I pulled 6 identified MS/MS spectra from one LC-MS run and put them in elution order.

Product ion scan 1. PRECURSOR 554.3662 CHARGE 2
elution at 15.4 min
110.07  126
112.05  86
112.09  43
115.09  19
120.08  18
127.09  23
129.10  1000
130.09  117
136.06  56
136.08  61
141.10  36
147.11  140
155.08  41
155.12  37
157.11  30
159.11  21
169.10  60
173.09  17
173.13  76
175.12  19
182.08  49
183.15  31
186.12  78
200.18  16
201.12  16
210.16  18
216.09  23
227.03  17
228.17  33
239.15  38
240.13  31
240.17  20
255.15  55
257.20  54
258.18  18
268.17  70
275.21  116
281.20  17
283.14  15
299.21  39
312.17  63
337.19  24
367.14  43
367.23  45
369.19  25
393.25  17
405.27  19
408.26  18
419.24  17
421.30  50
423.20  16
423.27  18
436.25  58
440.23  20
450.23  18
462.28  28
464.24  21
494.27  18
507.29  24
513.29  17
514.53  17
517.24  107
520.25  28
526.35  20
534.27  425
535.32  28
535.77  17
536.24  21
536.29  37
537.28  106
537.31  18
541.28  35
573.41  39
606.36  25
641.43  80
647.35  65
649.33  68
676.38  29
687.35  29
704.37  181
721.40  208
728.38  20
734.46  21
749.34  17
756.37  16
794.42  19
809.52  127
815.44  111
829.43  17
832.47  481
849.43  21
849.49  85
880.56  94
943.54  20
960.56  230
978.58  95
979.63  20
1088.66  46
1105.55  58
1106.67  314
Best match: KVAPAPAVVKK
Estimated confidence: 0.90
Protein's organism: Homo sapiens
Measured neutral mass: 1106.718 Da
Fragment ions:
y1	147.11
y2	275.21
y6	641.43
y8	809.52
y8^2+	405.27
y9	880.56
y10	979.63
b2	228.17
b3	299.21
b8	734.46
y1-H2O	129.10
y1-NH3	130.09
y2-H2O	257.20
y2-NH3	258.18
b2-H2O	210.16
b3-H2O	281.20
b9-H2O^2+	408.26
a2	200.18
Further peaks fit a co-eluting peptide: RVYDLGKKK, 2+, precursor 553.84. Ions: b3 419.24, b4 534.27, y5 573.41, b5 647.35, b6 704.37, b7 832.47, b8 960.56

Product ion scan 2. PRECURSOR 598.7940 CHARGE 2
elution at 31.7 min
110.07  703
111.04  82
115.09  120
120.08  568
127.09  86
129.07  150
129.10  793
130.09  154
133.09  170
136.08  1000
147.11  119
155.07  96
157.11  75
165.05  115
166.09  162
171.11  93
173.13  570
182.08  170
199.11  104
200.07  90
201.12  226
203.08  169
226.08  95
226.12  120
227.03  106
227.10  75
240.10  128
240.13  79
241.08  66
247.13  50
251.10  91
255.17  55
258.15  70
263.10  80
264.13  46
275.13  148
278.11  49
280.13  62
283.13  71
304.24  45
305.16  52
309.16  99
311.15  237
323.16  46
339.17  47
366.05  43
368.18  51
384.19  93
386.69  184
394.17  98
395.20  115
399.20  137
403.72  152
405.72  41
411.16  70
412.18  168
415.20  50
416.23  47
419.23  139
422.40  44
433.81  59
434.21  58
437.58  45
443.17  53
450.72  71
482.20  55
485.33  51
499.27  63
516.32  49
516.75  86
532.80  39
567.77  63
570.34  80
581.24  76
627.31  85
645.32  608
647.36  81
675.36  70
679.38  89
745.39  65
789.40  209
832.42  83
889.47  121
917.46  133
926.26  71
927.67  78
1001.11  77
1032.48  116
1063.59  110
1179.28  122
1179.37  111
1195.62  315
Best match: KQRDFNQNF
Estimated confidence: 0.90
Protein's organism: Homo sapiens
Measured neutral mass: 1195.573 Da
Fragment ions:
y1	166.09
y2	280.13
b5	675.36
b6	789.40
b6^2+	395.20
b7	917.46
y2-NH3	263.10
b2-NH3	240.13
b6-NH3^2+	386.69
b7-NH3^2+	450.72
a5	647.36
a7	889.47
immonium F	120.08

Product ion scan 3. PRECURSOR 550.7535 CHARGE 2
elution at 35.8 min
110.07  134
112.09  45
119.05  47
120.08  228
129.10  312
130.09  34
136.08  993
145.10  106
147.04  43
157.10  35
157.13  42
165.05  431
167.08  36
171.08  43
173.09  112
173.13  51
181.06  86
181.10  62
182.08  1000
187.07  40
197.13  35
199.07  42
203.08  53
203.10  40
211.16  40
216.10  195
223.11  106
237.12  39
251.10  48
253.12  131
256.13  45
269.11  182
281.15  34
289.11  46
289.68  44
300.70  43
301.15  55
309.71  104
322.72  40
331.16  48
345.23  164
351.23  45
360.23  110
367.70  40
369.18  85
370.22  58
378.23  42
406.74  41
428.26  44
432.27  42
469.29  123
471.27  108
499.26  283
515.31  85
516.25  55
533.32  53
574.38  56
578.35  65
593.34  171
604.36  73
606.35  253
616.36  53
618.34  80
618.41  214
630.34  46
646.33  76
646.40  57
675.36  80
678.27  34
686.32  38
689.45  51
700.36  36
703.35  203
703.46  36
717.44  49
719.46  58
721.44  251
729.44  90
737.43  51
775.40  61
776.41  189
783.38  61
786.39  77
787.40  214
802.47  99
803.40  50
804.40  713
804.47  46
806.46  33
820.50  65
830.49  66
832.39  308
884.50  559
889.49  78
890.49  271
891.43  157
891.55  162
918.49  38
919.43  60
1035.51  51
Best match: RVNEFGESY
Estimated confidence: 0.99
Protein's organism: Homo sapiens
Measured neutral mass: 1099.492 Da
Fragment ions:
y1	182.08
y2	269.11
b3	370.22
b4	499.26
b5	646.33
b6	703.35
b7	832.39
b8	919.43
y2-H2O	251.10
b6-NH3	686.32
a4	471.27
a5	618.34
a6	675.36
a7	804.40
a8	891.43
immonium R-NH3	112.09
immonium F	120.08
immonium Y	136.08

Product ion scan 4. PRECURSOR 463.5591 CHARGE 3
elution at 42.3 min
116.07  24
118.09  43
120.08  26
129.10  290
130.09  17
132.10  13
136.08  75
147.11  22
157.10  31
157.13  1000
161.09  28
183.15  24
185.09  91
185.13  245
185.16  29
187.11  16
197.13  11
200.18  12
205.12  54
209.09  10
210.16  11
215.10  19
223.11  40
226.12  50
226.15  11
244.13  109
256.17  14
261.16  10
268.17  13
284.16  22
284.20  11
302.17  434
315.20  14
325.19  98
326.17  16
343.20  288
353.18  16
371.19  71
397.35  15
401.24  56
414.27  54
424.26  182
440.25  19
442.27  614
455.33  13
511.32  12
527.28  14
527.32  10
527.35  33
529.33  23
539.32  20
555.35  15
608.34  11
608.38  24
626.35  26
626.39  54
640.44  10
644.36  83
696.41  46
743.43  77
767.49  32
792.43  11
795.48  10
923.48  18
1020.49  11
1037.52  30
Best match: TSYNMDRFINK
Estimated confidence: 0.90
Protein's organism: Homo sapiens
Measured neutral mass: 1387.655 Da
Fragment ions:
y1	147.11
y2	261.16
y6	792.43
y7	923.48
y8	1037.52
y1-H2O	129.10
y1-NH3	130.09
y2-NH3	244.13
y8-NH3	1020.49
a2	161.09
immonium F	120.08
immonium Y	136.08
Further peaks fit a co-eluting peptide: AIVDKVPSV, 2+, precursor 464.28. Ions: y1 118.09, b2 185.13, y2 205.12, b3 284.20, y3 302.17, y4 401.24, b5 527.32, y5 529.33, b6 626.39, y6 644.36, y7 743.43

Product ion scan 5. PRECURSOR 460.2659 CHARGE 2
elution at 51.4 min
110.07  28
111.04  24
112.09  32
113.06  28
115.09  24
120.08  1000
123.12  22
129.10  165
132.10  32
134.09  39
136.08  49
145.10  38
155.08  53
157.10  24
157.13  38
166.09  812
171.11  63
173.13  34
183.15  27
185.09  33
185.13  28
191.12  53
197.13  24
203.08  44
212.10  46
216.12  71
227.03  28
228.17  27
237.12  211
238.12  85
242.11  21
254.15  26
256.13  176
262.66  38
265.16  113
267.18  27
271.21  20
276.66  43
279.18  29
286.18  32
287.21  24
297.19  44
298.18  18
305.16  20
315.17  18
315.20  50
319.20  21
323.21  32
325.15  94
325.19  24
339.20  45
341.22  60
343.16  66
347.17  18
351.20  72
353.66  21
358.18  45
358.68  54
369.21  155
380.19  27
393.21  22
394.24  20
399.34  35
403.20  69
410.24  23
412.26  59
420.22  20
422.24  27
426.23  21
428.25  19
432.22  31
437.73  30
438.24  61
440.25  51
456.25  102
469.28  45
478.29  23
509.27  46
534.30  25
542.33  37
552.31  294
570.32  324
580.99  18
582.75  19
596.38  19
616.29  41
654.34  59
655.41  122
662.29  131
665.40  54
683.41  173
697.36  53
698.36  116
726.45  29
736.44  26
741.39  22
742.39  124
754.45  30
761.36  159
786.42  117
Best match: KVSPGTLAF
Estimated confidence: 0.99
Protein's organism: Homo sapiens
Measured neutral mass: 918.517 Da
Fragment ions:
y1	166.09
y2	237.12
b2	228.17
b3	315.20
b4	412.26
b5	469.28
b6	570.32
b7	683.41
b8	754.45
b3-H2O	297.19
b3-NH3	298.18
b4-H2O	394.24
b6-H2O	552.31
b6-H2O^2+	276.66
b7-H2O	665.40
b8-H2O	736.44
b8-NH3^2+	369.21
a3	287.21
a6	542.33
a7	655.41
a8	726.45
int. PG	155.08
int. SP-CO	157.10
int. LA-CO	157.13
int. SP	185.09
int. LA	185.13
int. PGT-H2O	238.12
int. SPG	242.11
int. PGT	256.13
int. TLA	286.18
int. SPGT	343.16
int. PGTLA	440.25
immonium F	120.08

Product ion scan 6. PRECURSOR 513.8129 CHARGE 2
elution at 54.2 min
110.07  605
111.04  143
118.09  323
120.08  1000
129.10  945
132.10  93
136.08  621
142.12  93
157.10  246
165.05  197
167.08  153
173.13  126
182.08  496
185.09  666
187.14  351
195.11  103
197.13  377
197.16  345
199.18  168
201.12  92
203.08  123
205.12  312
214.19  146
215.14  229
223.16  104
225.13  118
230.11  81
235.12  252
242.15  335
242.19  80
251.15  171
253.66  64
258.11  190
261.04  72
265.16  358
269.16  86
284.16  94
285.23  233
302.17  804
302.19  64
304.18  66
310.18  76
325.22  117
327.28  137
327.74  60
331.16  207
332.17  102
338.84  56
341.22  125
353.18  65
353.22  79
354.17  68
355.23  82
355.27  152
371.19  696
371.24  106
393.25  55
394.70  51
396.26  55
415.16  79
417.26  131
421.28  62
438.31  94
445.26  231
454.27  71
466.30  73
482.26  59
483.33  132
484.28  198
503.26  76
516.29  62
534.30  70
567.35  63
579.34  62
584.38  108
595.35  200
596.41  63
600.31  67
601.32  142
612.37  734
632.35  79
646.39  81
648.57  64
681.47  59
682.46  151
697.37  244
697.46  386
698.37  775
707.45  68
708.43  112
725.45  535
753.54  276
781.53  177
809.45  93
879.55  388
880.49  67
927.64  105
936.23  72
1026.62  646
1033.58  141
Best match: KILQELPSV
Estimated confidence: 0.99
Protein's organism: Homo sapiens
Measured neutral mass: 1025.611 Da
Fragment ions:
y1	118.09
y2	205.12
y3	302.17
b2	242.19
b3	355.27
b4	483.33
b5	612.37
b6	725.45
y3-H2O	284.16
b4-NH3	466.30
b5-NH3	595.35
b6-H2O	707.45
b6-NH3	708.43
a2	214.19
a3	327.28
a5	584.38
a6	697.46
p	1026.62

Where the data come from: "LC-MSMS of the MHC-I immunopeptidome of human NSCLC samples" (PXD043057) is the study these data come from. Sample origin: Homo sapiens. Experimental condition: material: lung tumor tissue; clinical group: non-small cell lung carcinoma; extract: MHC class I immunoprecipitation (W6/32), eluted peptides. No enzymatic digestion preceded the measurement of these peptides. Spectra from orbitrap.